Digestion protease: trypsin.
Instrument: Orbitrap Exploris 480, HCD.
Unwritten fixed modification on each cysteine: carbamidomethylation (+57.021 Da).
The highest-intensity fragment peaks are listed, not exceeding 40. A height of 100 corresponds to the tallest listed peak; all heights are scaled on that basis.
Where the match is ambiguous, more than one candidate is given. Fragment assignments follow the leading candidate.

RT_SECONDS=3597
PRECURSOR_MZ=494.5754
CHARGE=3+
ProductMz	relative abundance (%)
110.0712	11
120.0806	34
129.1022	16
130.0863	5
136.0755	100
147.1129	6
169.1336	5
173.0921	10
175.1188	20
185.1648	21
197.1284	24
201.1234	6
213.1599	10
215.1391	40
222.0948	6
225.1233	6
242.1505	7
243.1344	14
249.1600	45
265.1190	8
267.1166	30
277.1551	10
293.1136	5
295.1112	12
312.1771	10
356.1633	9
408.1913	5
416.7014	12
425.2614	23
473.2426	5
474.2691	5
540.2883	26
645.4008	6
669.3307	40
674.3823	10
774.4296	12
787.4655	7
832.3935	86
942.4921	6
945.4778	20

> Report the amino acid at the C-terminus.
R (arginine).

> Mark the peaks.
136.0755: imm(Y)
832.3935: y6
249.1600: int(YI-CO)
215.1391: a2
669.3307: y5
267.1166: int(MY-CO)
540.2883: y4
425.2614: y3
175.1188: y1
945.4778: y7
243.1344: b2
416.7014: y6++
295.1112: int(MY)
110.0712: imm(H)
277.1551: int(YI)
312.1771: y2
356.1633: b3-H2O
265.1190: int(YE-CO)
225.1233: b2-H2O
473.2426: y7++
408.1913: y6-NH3++
293.1136: int(YE)

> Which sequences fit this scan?
ELMYIYEDLHR 99%

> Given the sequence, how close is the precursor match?
The error is +1.6 ppm, given a calculated m/z of 494.5746.

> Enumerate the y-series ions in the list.
y1, y2, y3, y4, y5, y6 and y7.